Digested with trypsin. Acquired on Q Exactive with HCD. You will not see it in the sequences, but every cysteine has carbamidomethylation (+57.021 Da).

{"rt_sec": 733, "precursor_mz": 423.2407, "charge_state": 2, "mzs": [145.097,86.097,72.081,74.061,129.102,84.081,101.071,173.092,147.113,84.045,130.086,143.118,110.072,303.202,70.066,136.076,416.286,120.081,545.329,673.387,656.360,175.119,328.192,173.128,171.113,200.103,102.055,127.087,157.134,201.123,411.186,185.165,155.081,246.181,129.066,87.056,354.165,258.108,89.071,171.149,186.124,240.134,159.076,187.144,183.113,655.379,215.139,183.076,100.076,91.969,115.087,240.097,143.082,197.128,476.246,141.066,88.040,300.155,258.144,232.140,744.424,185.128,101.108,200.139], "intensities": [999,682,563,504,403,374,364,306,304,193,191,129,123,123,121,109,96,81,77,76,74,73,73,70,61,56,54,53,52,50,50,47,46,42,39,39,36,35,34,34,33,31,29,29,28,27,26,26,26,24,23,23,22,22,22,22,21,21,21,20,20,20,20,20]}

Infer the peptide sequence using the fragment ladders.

Neutral mass 844.467 Da (precursor m/z 423.2407, 2+).

The y ions, taken from the C-terminus, build up from water plus a proton (19.018):
y1 147.113: +128.095 = K
y2 246.181: +99.068 = V
y3 303.202: +57.021 = G
y4 416.286: +113.084 = L/I
y5 545.329: +129.043 = E
y6 673.387: +128.058 = Q
y7 744.424: +71.037 = A
Taking the last y ion from MH+ leaves 101.05 = T

Matched peptide: TAQELGVK. Calculated mass: 844.465 Da. The masses do not tell L from I, so that choice is not read from the ladders.

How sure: 0.99
Assignments:
imm(V): 72.081
a1: 74.061
imm(E-H2O): 84.045
imm(K-NH3): 84.081
imm(L/I): 86.097
imm(Q): 101.071
imm(K): 101.108
imm(E): 102.055
y1-H2O: 129.102
y1-NH3: 130.086
internal LG-CO: 143.118
a2: 145.097
y1: 147.113
b2-H2O: 155.081
internal LG: 171.113
b2: 173.092
internal AQ: 200.103
internal QE-H2O: 240.097
y2: 246.181
internal QE: 258.108
internal ELG: 300.155
y3: 303.202
y6-H2O²⁺: 328.192
y4: 416.286
y5: 545.329
y6-H2O: 655.379
y6-NH3: 656.360
y6: 673.387
y7: 744.424